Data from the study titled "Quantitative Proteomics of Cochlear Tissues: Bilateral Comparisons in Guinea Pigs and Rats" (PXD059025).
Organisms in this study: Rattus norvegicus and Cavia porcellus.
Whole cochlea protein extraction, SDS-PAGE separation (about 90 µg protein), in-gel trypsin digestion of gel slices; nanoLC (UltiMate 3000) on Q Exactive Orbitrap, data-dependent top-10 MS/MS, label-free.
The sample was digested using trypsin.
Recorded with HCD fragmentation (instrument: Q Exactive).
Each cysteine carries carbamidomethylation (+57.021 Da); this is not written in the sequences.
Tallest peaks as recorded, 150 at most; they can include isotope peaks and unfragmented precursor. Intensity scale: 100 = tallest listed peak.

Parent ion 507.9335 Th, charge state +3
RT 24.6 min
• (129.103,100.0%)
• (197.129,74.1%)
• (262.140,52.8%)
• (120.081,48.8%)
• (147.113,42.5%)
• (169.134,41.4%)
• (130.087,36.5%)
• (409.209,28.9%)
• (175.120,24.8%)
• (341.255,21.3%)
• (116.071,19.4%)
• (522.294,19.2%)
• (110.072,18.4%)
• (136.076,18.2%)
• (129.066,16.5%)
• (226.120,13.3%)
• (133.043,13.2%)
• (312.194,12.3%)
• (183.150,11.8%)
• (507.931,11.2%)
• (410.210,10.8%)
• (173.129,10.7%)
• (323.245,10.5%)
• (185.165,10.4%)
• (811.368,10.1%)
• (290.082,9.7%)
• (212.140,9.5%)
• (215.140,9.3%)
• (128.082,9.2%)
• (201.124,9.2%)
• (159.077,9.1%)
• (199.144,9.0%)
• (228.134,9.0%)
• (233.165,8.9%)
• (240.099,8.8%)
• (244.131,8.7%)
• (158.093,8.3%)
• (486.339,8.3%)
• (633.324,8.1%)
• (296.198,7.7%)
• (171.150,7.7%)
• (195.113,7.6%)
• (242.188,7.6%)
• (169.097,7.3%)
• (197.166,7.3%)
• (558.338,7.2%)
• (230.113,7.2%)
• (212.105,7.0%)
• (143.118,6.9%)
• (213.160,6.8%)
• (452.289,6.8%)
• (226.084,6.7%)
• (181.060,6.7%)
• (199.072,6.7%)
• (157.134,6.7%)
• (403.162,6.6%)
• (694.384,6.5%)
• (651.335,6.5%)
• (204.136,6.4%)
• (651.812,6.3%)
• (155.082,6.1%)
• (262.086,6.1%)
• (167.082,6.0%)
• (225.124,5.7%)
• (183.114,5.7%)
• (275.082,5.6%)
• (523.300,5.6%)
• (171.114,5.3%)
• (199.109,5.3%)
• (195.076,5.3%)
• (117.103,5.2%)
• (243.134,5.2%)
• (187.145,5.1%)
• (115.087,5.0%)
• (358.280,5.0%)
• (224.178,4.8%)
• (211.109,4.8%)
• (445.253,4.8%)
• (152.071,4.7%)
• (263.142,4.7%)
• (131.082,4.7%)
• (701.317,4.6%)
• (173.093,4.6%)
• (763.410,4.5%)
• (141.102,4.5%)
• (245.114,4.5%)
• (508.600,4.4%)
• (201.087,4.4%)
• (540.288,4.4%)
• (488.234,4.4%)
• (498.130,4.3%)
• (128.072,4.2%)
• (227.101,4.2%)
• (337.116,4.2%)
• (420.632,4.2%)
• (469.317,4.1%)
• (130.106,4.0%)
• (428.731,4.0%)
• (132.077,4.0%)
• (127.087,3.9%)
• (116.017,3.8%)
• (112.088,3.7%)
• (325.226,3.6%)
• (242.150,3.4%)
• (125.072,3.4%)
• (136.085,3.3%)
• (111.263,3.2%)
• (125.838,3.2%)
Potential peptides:
1. KLVQQNCELFDK, probability 99%
Elemental formula: C66H108N18O21S
Share of listed intensity explained: 41%
Bond coverage: 9 of 11
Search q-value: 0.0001
Taxon: Cavia porcellus
Labelled peaks: 147.113 y_1, 262.140 y_2, 409.209 y_3, 522.294 y_4, 651.335 y_5, 811.368 y_6, 242.188 b_2, 341.255 b_3, 469.317 b_4, 129.103 y_1-H2O, 130.087 y_1-NH3, 244.131 y_2-H2O, 245.114 y_2-NH3, 633.324 y_5-H2O, 224.178 b_2-H2O, 323.245 b_3-H2O, 452.289 b_4-NH3, 694.384 b_6-NH3, 507.931 p+++, 120.081 immonium F, 133.043 immonium C(cam), 130.106 y_1-H2O isotope, 263.142 y_2 isotope, 410.210 y_3 isotope, 523.300 y_4 isotope